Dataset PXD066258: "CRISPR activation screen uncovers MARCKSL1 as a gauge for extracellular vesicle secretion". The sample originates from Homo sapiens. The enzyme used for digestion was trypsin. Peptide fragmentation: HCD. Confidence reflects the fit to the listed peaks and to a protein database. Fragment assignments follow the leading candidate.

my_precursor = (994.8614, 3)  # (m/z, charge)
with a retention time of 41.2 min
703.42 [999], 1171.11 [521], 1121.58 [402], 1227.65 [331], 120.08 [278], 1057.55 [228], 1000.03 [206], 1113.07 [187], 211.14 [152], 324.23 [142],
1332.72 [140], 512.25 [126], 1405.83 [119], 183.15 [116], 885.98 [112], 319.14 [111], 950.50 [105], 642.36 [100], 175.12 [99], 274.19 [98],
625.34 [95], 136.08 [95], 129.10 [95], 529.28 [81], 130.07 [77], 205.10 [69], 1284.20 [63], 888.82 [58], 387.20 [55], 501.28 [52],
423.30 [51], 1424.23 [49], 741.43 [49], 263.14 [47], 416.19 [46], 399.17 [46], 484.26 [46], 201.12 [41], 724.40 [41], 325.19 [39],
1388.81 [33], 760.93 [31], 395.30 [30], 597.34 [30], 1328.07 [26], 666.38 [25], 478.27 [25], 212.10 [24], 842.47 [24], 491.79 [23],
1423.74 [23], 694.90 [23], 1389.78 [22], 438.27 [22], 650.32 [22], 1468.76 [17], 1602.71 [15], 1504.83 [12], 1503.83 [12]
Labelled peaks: 175.12 y1 | 274.19 y2 | 491.79 y8++ | 1405.83 y12 | 703.42 y12++ | 760.93 y13++ | 842.47 y14++ | 885.98 y15++ | 950.50 y16++ | 1000.03 y17++ | 1057.55 y18++ | 1121.58 y19++ | 1171.11 y20++ | 1227.65 y21++ | 1284.20 y22++ | 1332.72 y23++ | 888.82 y23+++ | 205.10 b2 | 319.14 b3 | 416.19 b4 | 529.28 b5 | 642.36 b6 | 741.43 b7 | 1388.81 y12-NH3 | 694.90 y12-NH3++ | 1503.83 y13-NH3 | 1113.07 y19-NH3++ | 399.17 b4-NH3 | 512.25 b5-NH3 | 625.34 b6-NH3 | 724.40 b7-NH3 | 501.28 a5 | 183.15 internal-PL-CO | 211.14 internal-PL | 212.10 internal-NP | 324.23 internal-PLL | 325.19 internal-NPL | 423.30 internal-PLLV | 438.27 internal-NPLL | 666.38 internal-PLLVQD | 120.08 immonium F | 136.08 immonium Y | 1504.83 y13-NH3 13C
Sequence: FGNPLLVQDVESYDPVLNPVLNREVR (very strong)
Mods: none
Calculated monoisotopic mass: 2981.5611 Da
Explained intensity: 90%
Cleavages seen: 16 of 25
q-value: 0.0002
Source protein: Cytoplasmic dynein 1 heavy chain 1 (DYNC1H1, Q14204)
Protein's organism: Homo sapiens